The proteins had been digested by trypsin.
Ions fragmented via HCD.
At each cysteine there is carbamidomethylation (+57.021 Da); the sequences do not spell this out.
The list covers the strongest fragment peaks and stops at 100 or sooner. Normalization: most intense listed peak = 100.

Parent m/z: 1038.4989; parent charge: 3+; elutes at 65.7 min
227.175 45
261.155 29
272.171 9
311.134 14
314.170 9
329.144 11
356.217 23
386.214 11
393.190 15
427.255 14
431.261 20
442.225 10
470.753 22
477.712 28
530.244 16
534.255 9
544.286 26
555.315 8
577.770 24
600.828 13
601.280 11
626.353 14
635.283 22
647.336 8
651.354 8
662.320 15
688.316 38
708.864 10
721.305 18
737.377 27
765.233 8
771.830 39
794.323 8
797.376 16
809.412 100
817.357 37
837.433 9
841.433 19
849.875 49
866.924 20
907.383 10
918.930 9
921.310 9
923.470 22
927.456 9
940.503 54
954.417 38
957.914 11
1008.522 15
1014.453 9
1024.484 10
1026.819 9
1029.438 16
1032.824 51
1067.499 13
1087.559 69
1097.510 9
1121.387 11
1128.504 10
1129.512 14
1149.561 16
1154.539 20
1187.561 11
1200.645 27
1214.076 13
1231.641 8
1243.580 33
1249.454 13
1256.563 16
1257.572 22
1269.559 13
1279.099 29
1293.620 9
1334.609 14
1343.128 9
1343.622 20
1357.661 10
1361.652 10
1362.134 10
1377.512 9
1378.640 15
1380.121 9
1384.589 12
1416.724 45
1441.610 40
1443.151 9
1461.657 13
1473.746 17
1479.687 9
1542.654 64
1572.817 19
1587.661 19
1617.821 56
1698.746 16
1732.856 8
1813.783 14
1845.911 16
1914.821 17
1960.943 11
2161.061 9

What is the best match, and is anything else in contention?
RHAELSFVFLTDGVTGNDSLHESAHSMR - very strong, 99%

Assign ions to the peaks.
314.17 -> internal AEL; 393.19 -> y_3; 470.75 -> b_8++; 477.71 -> y_8++; 530.24 -> y_4; 534.26 -> y_9++; 544.29 -> b_9++; 577.77 -> y_10++; 600.83 -> b_10++; 601.28 -> y_5; 635.28 -> y_11++; 651.35 -> b_11++; 688.32 -> y_6; 708.86 -> b_12++; 737.38 -> b_13++; 817.36 -> y_7; 837.43 -> b_15++; 841.43 -> b_7; 923.47 -> b_8-NH3; 940.50 -> b_8; 954.42 -> y_8; 1032.82 -> parent-NH3+++; 1067.50 -> y_9; 1087.56 -> b_9; 1128.50 -> y_21-NH3++; 1154.54 -> y_10; 1200.65 -> b_10; 1269.56 -> y_11; 1416.72 -> b_12; 1461.66 -> b_27-NH3++; 1473.75 -> b_13; 1572.82 -> b_14

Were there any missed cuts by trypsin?
1, namely after R1.

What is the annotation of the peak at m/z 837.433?
The signal at m/z 837.433 is annotated b_15++: the first 15 residues (RHAELSFVFLTDGVT), charge 2+.